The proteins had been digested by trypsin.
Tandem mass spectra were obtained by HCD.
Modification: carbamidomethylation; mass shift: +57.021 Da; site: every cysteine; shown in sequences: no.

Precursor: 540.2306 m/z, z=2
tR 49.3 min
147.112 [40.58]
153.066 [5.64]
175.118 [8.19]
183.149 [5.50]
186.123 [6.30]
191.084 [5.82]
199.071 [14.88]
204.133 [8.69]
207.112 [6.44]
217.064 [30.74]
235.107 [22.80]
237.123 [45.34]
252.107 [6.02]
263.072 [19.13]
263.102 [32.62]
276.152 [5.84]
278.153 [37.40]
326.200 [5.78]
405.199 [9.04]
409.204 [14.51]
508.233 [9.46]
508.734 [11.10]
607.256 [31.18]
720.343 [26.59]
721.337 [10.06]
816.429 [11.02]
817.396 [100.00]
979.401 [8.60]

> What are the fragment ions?
147.11,y1 +K
276.15,y2 +E
405.20,y3 +E
607.26,y5 +SD
720.34,y6 +L
817.40,y7 +P
409.20,y7(2+)
263.07,b2 +M(+15.99)D
252.11,y4-17(2+)
199.07,b2-64
508.23,prec-64(2+)
508.73,prec-64(2+) isotope

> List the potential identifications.
M(+15.99)DPLSDEEK, probability 0.99

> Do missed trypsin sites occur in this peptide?
Zero.

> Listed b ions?
b2.

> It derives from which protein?
Uncharacterized protein (Bd3018, Q6MIX7, Bdellovibrio bacteriovorus), residues 102 to 110.